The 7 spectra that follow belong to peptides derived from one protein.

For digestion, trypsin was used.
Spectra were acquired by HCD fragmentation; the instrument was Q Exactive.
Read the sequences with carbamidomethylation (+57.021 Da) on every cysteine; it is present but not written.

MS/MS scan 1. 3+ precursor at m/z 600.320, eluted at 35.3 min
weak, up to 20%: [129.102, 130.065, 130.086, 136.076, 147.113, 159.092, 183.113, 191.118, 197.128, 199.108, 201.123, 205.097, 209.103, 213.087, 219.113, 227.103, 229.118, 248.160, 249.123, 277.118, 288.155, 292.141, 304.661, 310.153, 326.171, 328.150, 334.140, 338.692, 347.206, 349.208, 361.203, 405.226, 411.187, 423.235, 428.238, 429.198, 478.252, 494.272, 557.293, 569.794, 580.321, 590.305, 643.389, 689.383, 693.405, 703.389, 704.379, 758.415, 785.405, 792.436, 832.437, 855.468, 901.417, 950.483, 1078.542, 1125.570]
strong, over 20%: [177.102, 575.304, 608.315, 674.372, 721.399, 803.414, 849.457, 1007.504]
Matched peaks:
147.113	y1
248.160	y2
349.208	y3
478.252	y4
575.304	y5
288.155	y5++
674.372	y6
803.414	y7
950.483	y8
1007.504	y9
1078.542	y10
209.103	b2
310.153	b3
423.235	b4
494.272	b5
608.315	b6
304.661	b6++
721.399	b7
361.203	b7++
792.436	b8
849.457	b9
1125.570	b11
129.102	y1-H2O
130.086	y1-NH3
557.293	y5-H2O
785.405	y7-H2O
292.141	b3-H2O
405.226	b4-H2O
590.305	b6-H2O
703.389	b7-H2O
704.379	b7-NH3
832.437	b9-NH3
580.321	a6
693.405	a7
177.102	int(GF-CO)
197.128	int(VP)
199.108	int(PE-CO)
201.123	int(EV-CO)
205.097	int(GF)
227.103	int(PE)
229.118	int(EV)
249.123	int(FE-CO)
277.118	int(FE)
326.171	int(EVP)
328.150	int(PET)
334.140	int(GFE)
429.198	int(PETT)
Matches:
* AHTIANLAGFEVPETTK: 0.99

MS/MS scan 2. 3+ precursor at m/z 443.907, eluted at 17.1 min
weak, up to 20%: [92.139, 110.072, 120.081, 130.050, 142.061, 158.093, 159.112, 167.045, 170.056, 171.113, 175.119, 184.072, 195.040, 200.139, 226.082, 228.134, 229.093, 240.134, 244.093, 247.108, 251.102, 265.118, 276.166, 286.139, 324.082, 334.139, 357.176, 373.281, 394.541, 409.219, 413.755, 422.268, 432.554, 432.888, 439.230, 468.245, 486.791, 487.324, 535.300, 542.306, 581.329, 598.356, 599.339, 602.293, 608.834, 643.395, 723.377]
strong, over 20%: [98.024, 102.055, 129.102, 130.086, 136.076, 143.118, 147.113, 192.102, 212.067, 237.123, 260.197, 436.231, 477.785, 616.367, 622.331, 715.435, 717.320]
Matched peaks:
147.113	y1
260.197	y2
373.281	y3
487.324	y4
616.367	y5
715.435	y6
422.268	y7++
486.791	y8++
229.093	b2
129.102	y1-H2O
130.086	y1-NH3
598.356	y5-H2O
599.339	y5-NH3
413.755	y7-NH3++
477.785	y8-H2O++
542.306	y9-H2O++
212.067	b2-NH3
357.176	int(ENL)
102.055	immonium E
Matches:
* NNEEKVENLIK: 0.99

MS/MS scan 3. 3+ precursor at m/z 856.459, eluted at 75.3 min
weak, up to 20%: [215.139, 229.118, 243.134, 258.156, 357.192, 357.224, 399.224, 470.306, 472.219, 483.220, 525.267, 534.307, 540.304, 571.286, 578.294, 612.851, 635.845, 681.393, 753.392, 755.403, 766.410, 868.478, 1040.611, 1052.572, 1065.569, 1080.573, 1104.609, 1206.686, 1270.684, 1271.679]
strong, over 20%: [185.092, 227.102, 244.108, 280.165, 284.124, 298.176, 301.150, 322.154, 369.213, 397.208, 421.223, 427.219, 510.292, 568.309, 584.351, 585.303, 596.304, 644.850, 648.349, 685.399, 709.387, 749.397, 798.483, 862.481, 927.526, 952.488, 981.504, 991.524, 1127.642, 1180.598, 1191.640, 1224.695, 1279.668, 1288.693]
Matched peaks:
322.154	y2
421.223	y3
534.307	y4
648.349	y5
749.397	y6
862.481	y7
991.524	y8
1104.609	y9
1191.640	y10
1288.693	y11
644.850	y11++
483.220	b6
596.304	b7
709.387	b8
766.410	b9
952.488	b10
1065.569	b11
1180.598	b12
1279.668	b13
258.156	y2-CH4SO
357.224	y3-CH4SO
470.306	y4-CH4SO
584.351	y5-CH4SO
685.399	y6-CH4SO
798.483	y7-CH4SO
927.526	y8-CH4SO
1040.611	y9-CH4SO
1127.642	y10-CH4SO
1224.695	y11-CH4SO
1270.684	y11-H2O
612.851	y11-CH4SO++
635.845	y11-H2O++
578.294	b7-H2O
568.309	a7
681.393	a8
185.092	int(PS)
215.139	int(LT)
227.102	int(PE)
229.118	int(ID)
243.134	int(LE)
244.108	int(GW)
280.165	int(PSL-H2O)
284.124	int(PEG)
298.176	int(PSL)
357.192	int(IGW)
397.208	int(PEGI)
427.219	int(PSLE)
472.219	int(GWID)
510.292	int(PEGII)
540.304	int(PSLEL)
1271.679	y11-H2O iso1
Matches:
* AGAPEGIIGWIDVPSLELTNLVM[+15.9949]R: 0.99

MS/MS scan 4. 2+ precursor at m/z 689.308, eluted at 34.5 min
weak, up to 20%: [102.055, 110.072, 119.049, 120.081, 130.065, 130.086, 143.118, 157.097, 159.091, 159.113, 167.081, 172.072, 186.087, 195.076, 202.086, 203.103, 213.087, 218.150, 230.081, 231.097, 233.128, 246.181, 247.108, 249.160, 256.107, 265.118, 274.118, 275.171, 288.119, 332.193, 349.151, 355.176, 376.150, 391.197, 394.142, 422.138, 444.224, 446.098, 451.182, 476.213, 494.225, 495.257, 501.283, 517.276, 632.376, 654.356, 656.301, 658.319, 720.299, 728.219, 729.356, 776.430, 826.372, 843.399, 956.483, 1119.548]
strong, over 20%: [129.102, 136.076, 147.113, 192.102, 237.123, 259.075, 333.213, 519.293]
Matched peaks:
147.113	y1
218.150	y2
275.171	y3
332.193	y4
495.257	y5
658.319	y6
729.356	y7
843.399	y8
956.483	y9
1119.548	y10
259.075	b2
422.138	b3
720.299	b6
129.102	y1-H2O
130.086	y1-NH3
826.372	y8-NH3
195.076	b2-CH4SO
656.301	b6-CH4SO
394.142	a3
186.087	int(NA)
349.151	int(NAY)
391.197	int(YLN)
136.076	immonium Y
Matches:
* [-17.0265]-QM[+15.9949]YLNAYYGGAK: 0.90

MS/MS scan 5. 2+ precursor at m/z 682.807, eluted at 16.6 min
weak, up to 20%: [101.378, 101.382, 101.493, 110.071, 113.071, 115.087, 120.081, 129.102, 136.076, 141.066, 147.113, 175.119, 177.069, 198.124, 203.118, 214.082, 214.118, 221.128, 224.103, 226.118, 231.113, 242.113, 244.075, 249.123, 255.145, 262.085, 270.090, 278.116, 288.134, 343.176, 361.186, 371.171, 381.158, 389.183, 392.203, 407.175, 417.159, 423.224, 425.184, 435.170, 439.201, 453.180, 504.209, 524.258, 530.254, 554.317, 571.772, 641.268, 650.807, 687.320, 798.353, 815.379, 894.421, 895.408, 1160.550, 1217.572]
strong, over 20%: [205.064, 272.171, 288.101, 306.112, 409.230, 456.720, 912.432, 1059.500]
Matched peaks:
175.119	y1
272.171	y2
409.230	y3
524.258	y4
687.320	y5
815.379	y6
912.432	y7
456.720	y7++
1059.500	y8
530.254	y8++
1160.550	y9
1217.572	y10
205.064	b2
306.112	b3
453.180	b4
255.145	y2-NH3
392.203	y3-NH3
798.353	y6-NH3
894.421	y7-H2O
895.408	y7-NH3
571.772	y9-H2O++
141.066	b2-CH4SO
242.113	b3-CH4SO
288.101	b3-H2O
389.183	b4-CH4SO
435.170	b4-H2O
177.069	a2
278.116	a3
425.184	a4
650.807	precursor-CH4SO++
198.124	int(PQ-CO)
221.128	int(TF-CO)
226.118	int(PQ)
231.113	int(TF-H2O)
249.123	int(TF)
504.209	int(PQYD)
641.268	int(PQYDH)
110.071	immonium H
120.081	immonium F
136.076	immonium Y
Matches:
* M[+15.9949]GTFPQYDHPR: 0.99

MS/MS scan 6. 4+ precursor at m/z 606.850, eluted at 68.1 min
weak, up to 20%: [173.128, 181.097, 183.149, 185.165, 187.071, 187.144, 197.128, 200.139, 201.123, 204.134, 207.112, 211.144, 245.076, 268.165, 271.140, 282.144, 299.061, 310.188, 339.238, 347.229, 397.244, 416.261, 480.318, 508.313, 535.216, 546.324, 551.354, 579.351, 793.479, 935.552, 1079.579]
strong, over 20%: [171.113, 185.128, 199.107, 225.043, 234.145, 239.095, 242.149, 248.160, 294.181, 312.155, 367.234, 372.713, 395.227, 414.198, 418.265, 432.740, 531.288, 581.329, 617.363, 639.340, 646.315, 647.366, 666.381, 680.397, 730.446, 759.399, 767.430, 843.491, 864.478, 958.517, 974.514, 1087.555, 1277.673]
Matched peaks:
294.181	y2
204.134	y3++
579.351	y5
666.381	y6
767.430	y7
864.478	y8
432.740	y8++
1079.579	y10
1277.673	y12
639.340	y12++
185.128	b2
581.329	b6
680.397	b7
793.479	b8
935.552	b10
531.288	y10-H2O++
242.149	int(AAV)
268.165	int(PLG)
367.234	int(PLGV)
414.198	int(PTTN)
480.318	int(PLGVI)
551.354	int(PLGVIA)
Matches:
* IAEPLGVIAAVIPTTNPTSTAIFK: 0.99
Further peaks fit a co-eluting peptide: VFRPFPVDELAQALSK, 3+, precursor 606.34. Ions: y2 234.145, y3 347.229, y4 418.265, y5 546.324, y6 617.363, b5 647.366, y7 730.446, b7 843.491, b8 958.517, y9 974.514, b9 1087.555

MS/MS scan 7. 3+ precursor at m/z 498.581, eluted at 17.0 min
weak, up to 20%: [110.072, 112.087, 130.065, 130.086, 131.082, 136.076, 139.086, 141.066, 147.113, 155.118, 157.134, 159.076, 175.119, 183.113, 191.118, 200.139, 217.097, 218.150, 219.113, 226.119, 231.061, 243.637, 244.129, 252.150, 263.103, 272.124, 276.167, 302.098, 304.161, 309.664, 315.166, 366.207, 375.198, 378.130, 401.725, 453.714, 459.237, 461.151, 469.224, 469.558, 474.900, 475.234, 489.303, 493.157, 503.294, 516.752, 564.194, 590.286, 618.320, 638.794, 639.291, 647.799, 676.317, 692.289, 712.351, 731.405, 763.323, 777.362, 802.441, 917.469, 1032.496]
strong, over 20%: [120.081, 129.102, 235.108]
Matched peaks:
175.119	y1
304.161	y2
375.198	y3
503.294	y4
252.150	y4++
618.320	y5
309.664	y5++
731.405	y6
366.207	y6++
802.441	y7
401.725	y7++
917.469	y8
459.237	y8++
1032.496	y9
516.752	y9++
590.286	y10++
647.799	y11++
474.900	y12+++
200.139	b2
315.166	b3
692.289	b6
763.323	b7
243.637	y4-NH3++
638.794	y11-H2O++
639.291	y11-NH3++
183.113	b2-NH3
231.061	int(DD)
235.108	int(DF-CO)
244.129	int(KD)
263.103	int(DF)
302.098	int(DDA)
378.130	int(DFD)
493.157	int(DFDD)
112.087	immonium R-NH3
120.081	immonium F
475.234	y12+++ iso1
Matches:
* AKDFDDALDKAER: 0.99

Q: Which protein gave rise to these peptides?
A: Aldehyde-alcohol dehydrogenase (Cthe_0423, A3DCI2, Acetivibrio thermocellus).

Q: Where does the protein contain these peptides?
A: IAEPLGVIAAVIPTTNPTSTAIFK (108-131), AGAPEGIIGWIDVPSLELTNLVMR (168-191), AHTIANLAGFEVPETTK (307-323), AKDFDDALDKAER (352-364), MGTFPQYDHPR (767-777), NNEEKVENLIK (795-805), QMYLNAYYGGAK (861-872).

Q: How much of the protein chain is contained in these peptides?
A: 112 of the 873 residues, or 13%.